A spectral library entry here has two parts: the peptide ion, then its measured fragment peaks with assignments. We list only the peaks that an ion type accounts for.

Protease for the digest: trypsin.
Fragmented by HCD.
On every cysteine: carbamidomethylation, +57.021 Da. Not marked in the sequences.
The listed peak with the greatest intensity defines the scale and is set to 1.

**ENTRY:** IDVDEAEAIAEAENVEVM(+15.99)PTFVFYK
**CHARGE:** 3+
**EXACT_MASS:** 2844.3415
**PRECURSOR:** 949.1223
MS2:
120.081 , 0.18 <immonium F>
129.102 , 0.12 <y1-H2O+>
130.086 , 0.09 <y1-NH3+>
136.076 , 0.11 <immonium Y>
147.113 , 0.16 <y1+>
201.087 , 0.35 <int. EA>
201.123 , 0.11 <a2+>
229.117 , 0.26 <b2+>
245.076 , 0.08 <int. DE>
247.111 , 0.08 <int. VM(+15.99)>
272.125 , 0.13 <int. AEA>
310.175 , 0.17 <y2+>
315.129 , 0.10 <int. AEN>
316.112 , 0.14 <int. DEA>
330.129 , 0.09 <int. DVD>
343.160 , 0.10 <int. ENV>
385.206 , 0.08 <int. AEAI>
401.165 , 0.11 <int. EAEA>
443.213 , 0.09 <b4+>
445.243 , 0.08 <int. PTFV>
457.244 , 0.35 <y3+>
524.760 , 0.09 <y8++>
556.316 , 0.15 <y4+>
572.254 , 0.09 <b5+>
643.288 , 0.14 <b6+>
703.372 , 0.08 <y5+>
772.334 , 0.15 <b7+>
825.367 , 0.12 <b8-H2O+>
843.372 , 0.49 <b8+>
901.482 , 1.00 <y7+>
956.460 , 0.27 <b9+>
984.519 , 0.13 <y8-CH4SO+>
1027.497 , 0.12 <b10+>
1048.518 , 0.45 <y8+>
1083.592 , 0.14 <y9-CH4SO+>
1147.586 , 0.36 <y9+>
1156.534 , 0.10 <b11+>
1276.626 , 0.52 <y10+>
1375.699 , 0.11 <y11+>
END
How sure: almost certain

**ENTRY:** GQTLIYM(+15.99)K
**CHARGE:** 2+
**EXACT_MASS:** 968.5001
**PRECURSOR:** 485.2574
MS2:
129.102 , 0.36 <y1-H2O+>
130.086 , 0.10 <y1-NH3+>
136.076 , 0.24 <immonium Y>
147.113 , 0.38 <y1+>
158.092 , 0.08 <a2+>
169.061 , 0.83 <b2-NH3+>
186.087 , 1.00 <b2+>
187.144 , 0.26 <int. TL-CO>
197.128 , 0.05 <int. TL-H2O>
215.139 , 0.26 <int. TL>
227.175 , 0.05 <int. LI>
230.150 , 0.16 <y2-CH4SO+>
269.124 , 0.23 <b3-H2O+>
270.107 , 0.15 <b3-NH3+>
276.137 , 0.05 <y2-H2O+>
287.135 , 0.25 <b3+>
294.148 , 0.49 <y2+>
311.105 , 0.17 <int. YM(+15.99)>
328.222 , 0.07 <int. TLI>
382.207 , 0.08 <b4-H2O+>
393.214 , 0.46 <y3-CH4SO+>
457.210 , 0.98 <y3+>
491.288 , 0.07 <int. TLIY>
506.297 , 0.43 <y4-CH4SO+>
570.297 , 0.78 <y4+>
619.381 , 0.27 <y5-CH4SO+>
683.383 , 0.40 <y5+>
720.431 , 0.58 <y6-CH4SO+>
784.428 , 0.58 <y6+>
END
How sure: almost certain

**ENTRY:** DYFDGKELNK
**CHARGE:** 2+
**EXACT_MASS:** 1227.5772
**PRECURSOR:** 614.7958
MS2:
120.081 , 0.45 <immonium F>
129.102 , 0.24 <y1-H2O+>
130.086 , 0.07 <y1-NH3+>
136.075 , 0.13 <immonium Y>
147.112 , 0.13 <y1+>
186.123 , 0.03 <int. GK>
235.107 , 0.03 <int. FD-CO>
244.128 , 0.04 <y2-NH3+>
251.102 , 1.00 <a2+>
261.155 , 0.10 <y2+>
263.102 , 0.02 <int. FD>
279.097 , 0.32 <b2+>
344.703 , 0.02 <y6++>
374.241 , 0.06 <y3+>
426.163 , 0.04 <b3+>
428.252 , 0.02 <int. GKEL>
430.192 , 0.04 <int. DGKE>
466.744 , 0.04 <y8-H2O++>
475.750 , 0.27 <y8++>
485.271 , 0.02 <y4-H2O+>
503.282 , 0.08 <y4+>
557.282 , 0.09 <y9++>
671.369 , 0.03 <y6-NH3+>
688.397 , 0.26 <y6+>
785.407 , 0.04 <y7-H2O+>
786.402 , 0.07 <y7-NH3+>
803.424 , 0.36 <y7+>
855.355 , 0.04 <b7+>
933.466 , 0.06 <y8-NH3+>
950.492 , 0.35 <y8+>
END
How sure: almost certain

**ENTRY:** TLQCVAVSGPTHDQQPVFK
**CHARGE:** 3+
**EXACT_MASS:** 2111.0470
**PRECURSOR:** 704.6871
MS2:
120.081 , 0.48 <immonium F>
129.102 , 0.53 <y1-H2O+>
130.086 , 0.15 <y1-NH3+>
133.043 , 0.09 <immonium C(cam)>
143.118 , 0.11 <int. VA-CO>
147.113 , 0.33 <y1+>
171.112 , 0.12 <int. VA>
187.107 , 0.11 <int. VS>
187.144 , 1.00 <a2+>
197.128 , 0.13 <y3++>
215.139 , 0.35 <b2+>
242.149 , 0.11 <int. LQ>
289.096 , 0.10 <int. QC>
294.180 , 0.24 <y2+>
331.142 , 0.11 <int. CVA>
343.196 , 0.10 <b3+>
490.303 , 0.27 <y4+>
598.811 , 0.11 <y10++>
627.312 , 0.54 <y11++>
670.832 , 0.42 <y12++>
720.373 , 0.25 <y13++>
755.885 , 0.45 <y14++>
805.418 , 0.24 <y15++>
861.445 , 0.13 <y7+>
885.438 , 0.29 <y16++>
940.956 , 0.26 <y17-NH3++>
949.464 , 0.13 <y17++>
998.501 , 0.10 <y8+>
1196.610 , 0.10 <y10+>
1340.655 , 0.18 <y12+>
END
How sure: almost certain

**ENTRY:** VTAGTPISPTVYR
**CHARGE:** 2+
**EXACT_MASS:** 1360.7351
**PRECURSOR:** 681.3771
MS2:
136.076 , 0.06 <immonium Y>
145.097 , 0.03 <int. TA-CO>
155.081 , 0.03 <int. TA-H2O>
173.092 , 0.07 <int. TA>
173.128 , 0.13 <a2+>
175.118 , 0.04 <y1+>
183.113 , 0.16 <b2-H2O+>
183.149 , 0.06 <int. PI-CO>
201.123 , 0.13 <b2+>
211.143 , 0.03 <int. PI>
212.102 , 0.03 <int. TAG-H2O>
230.113 , 0.05 <int. TAG>
254.150 , 0.14 <b3-H2O+>
329.181 , 0.03 <b4+>
331.160 , 0.05 <int. TAGT>
412.220 , 0.09 <b5-H2O+>
430.228 , 0.04 <b5+>
466.762 , 0.13 <y8++>
508.284 , 0.08 <y9-H2O++>
536.794 , 0.07 <y10-H2O++>
572.311 , 0.03 <y11-H2O++>
635.354 , 0.11 <y5+>
722.383 , 0.20 <y6+>
835.470 , 0.05 <y7+>
932.519 , 1.00 <y8+>
1033.554 , 0.04 <y9+>
1072.566 , 0.03 <y10-H2O+>
1090.578 , 0.08 <y10+>
1143.604 , 0.04 <y11-H2O+>
1161.629 , 0.14 <y11+>
END
How sure: almost certain

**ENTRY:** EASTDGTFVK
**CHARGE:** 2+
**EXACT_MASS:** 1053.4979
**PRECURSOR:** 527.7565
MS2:
120.081 , 0.11 <immonium F>
129.102 , 0.23 <y1-H2O+>
130.086 , 0.25 <y1-NH3+>
147.113 , 0.53 <y1+>
161.092 , 0.20 <int. ST-CO>
171.076 , 0.20 <int. ST-H2O>
173.092 , 0.60 <a2+>
183.077 , 0.37 <b2-H2O+>
189.087 , 0.17 <int. ST>
201.087 , 0.18 <b2+>
217.082 , 0.04 <int. TD>
246.181 , 0.26 <y2+>
270.108 , 0.19 <b3-H2O+>
286.103 , 0.05 <int. STD-H2O>
288.134 , 0.04 <int. GTF-H2O>
304.113 , 0.04 <int. STD>
306.145 , 0.04 <int. GTF>
375.192 , 0.09 <y7-H2O++>
393.250 , 0.20 <y3+>
418.712 , 0.10 <y8-H2O++>
494.297 , 0.05 <y4+>
551.319 , 0.82 <y5+>
648.335 , 0.12 <y6-H2O+>
666.344 , 1.00 <y6+>
767.392 , 0.41 <y7+>
836.410 , 0.04 <y8-H2O+>
854.423 , 0.72 <y8+>
925.455 , 0.05 <y9+>
END
How sure: almost certain